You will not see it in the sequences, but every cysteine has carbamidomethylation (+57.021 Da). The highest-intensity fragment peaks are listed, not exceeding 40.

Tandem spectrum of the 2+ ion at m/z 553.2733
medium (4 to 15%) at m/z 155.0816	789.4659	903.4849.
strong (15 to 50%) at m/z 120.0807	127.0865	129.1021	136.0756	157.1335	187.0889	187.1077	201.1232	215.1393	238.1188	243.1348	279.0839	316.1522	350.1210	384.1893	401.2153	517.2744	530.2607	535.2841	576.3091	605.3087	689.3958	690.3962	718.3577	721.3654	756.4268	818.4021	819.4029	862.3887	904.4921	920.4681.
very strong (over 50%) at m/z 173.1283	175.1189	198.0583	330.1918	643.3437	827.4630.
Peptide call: M[+15.9949]MALLEPER
Reliability: 0.70
Other contenders: MM[+15.9949]ALLEPER (confidence 0.30)
The site of the modification is ambiguous.
Protein: Methionine synthase (metH, O33259)
Position in protein: 1152-1160
Fragment matches (first sequence): 175.1189 y1+, 279.0839 b2+, 350.1210 b3+, 384.1893 y3-NH3+, 401.2153 y3+, 530.2607 y4+, 643.3437 y5+, 756.4268 y6+, 827.4630 y7+

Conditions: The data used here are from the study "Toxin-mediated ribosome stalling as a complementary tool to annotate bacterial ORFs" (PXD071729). The sample was sourced from Mycobacterium tuberculosis H37Rv. The proteins were cleaved with trypsin. Spectrometer: Orbitrap Eclipse.